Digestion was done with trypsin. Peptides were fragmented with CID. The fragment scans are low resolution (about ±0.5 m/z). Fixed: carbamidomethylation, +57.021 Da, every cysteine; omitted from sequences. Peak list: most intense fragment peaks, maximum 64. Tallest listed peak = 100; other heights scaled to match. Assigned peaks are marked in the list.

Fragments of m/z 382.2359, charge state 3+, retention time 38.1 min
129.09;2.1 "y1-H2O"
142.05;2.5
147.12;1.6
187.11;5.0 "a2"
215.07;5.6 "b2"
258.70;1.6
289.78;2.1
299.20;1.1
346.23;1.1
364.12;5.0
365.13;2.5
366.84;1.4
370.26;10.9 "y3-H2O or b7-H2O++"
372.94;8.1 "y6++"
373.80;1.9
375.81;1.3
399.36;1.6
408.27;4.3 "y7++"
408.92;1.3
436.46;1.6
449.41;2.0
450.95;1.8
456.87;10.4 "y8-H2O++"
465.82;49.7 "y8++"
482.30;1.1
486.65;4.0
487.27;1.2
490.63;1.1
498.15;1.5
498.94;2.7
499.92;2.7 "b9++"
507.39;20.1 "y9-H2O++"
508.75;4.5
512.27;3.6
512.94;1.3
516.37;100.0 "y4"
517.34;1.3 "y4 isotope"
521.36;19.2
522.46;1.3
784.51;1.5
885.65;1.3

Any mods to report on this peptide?
Negative.

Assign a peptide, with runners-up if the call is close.
1. ITDAIDKLKK [99%]

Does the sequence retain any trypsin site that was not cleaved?
2 in total, after K7 and K9.

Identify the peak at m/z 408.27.
m/z 408.27 represents y7++, namely the last 7 residues (AIDKLKK), charge 2+.

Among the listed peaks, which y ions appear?
y4, y6, y7 and y8.